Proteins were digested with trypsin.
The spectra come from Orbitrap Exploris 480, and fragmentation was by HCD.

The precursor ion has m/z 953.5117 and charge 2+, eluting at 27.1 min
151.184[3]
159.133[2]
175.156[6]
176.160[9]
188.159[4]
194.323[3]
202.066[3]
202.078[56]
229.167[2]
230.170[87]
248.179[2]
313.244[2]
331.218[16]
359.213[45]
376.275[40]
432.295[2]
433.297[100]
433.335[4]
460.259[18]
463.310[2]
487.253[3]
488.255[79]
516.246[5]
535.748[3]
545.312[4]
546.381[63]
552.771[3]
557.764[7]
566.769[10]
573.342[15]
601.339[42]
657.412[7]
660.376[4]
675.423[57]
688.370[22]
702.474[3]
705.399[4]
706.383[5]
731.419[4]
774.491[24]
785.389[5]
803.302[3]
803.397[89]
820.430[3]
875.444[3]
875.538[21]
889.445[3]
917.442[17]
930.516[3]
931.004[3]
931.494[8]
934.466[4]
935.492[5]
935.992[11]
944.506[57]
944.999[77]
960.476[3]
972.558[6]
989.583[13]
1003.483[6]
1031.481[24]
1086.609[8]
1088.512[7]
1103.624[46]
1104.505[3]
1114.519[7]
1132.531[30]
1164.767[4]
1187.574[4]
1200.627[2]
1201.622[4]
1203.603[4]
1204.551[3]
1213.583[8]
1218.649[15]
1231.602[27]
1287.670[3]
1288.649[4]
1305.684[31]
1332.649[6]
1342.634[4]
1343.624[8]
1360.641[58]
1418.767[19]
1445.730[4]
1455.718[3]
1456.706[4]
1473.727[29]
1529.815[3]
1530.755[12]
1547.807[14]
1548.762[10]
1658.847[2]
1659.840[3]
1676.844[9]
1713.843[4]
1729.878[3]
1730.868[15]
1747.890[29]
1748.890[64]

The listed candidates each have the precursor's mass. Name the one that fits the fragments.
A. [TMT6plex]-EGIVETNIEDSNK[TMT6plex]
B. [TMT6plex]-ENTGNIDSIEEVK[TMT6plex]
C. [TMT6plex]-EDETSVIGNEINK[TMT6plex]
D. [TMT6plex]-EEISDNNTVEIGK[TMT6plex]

(D)
Matched b and y ions stand at 4 for A, 4 for B, 4 for C and 24 for D.

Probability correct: 0.99
Peak assignments: tag ion = 230.170; a1 = 331.218; b1 = 359.213; y1 = 376.275; y2 = 433.297; a2 = 460.259; b2 = 488.255; y3 = 546.381; a3 = 573.342; b3 = 601.339; y4-H2O = 657.412; a4 = 660.376; y4 = 675.423; b4 = 688.370; y5 = 774.491; b5-H2O = 785.389; b5 = 803.397; y6 = 875.538; a6 = 889.445; b6 = 917.442; p-H2O(2+) = 944.506; p-NH3(2+) = 944.999; y7-NH3 = 972.558; y7 = 989.583; a7 = 1003.483; b7 = 1031.481; y8 = 1103.624; b8-H2O = 1114.519; b8 = 1132.531; y9-NH3 = 1201.622; a9 = 1203.603; b9-H2O = 1213.583; y9 = 1218.649; b9 = 1231.602; y10-H2O = 1287.670; y10-NH3 = 1288.649; y10 = 1305.684; a10 = 1332.649; b10-H2O = 1342.634; b10-NH3 = 1343.624; b10 = 1360.641; y11 = 1418.767; a11 = 1445.730; b11-H2O = 1455.718; b11-NH3 = 1456.706; b11 = 1473.727; b12 = 1530.755; y12 = 1547.807